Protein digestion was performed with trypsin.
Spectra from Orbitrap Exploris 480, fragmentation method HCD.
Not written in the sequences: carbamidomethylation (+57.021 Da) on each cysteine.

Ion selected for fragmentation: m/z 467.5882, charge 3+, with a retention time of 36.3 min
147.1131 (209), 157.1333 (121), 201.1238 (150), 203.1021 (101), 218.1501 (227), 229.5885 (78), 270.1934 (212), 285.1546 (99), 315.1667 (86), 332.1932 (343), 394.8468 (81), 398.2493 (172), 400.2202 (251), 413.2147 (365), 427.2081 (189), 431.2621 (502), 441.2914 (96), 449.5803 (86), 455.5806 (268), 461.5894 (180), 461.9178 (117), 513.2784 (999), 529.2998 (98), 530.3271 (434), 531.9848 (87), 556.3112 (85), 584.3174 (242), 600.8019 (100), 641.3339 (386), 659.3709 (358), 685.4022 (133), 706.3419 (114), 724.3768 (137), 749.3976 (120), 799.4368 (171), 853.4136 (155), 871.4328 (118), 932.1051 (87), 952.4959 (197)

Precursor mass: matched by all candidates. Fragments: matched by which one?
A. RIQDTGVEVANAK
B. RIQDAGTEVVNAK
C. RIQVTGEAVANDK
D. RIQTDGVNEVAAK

Answer: B, RIQDAGTEVVNAK. Looking at matched b and y ions, we get 6 for A, 12 for B, 3 for C and 4 for D.

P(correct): 99%
Fragment assignments: [(513.2784, "b4"), (431.2621, "y4"), (530.3271, "y5"), (641.3339, "b6"), (659.3709, "y6"), (332.1932, "y3"), (400.2202, "y8-18^2"), (584.3174, "b5"), (218.1501, "y2"), (270.1934, "b2"), (147.1131, "y1"), (952.4959, "b9-18"), (427.2081, "b8-18^2"), (461.5894, "precursor-18^3"), (398.2493, "b3"), (799.4368, "y8-18"), (853.4136, "b8-18"), (201.1238, "y2-17"), (724.3768, "b7-18"), (871.4328, "b8"), (461.9178, "precursor-17^3"), (285.1546, "int(VNA)"), (315.1667, "y3-17")]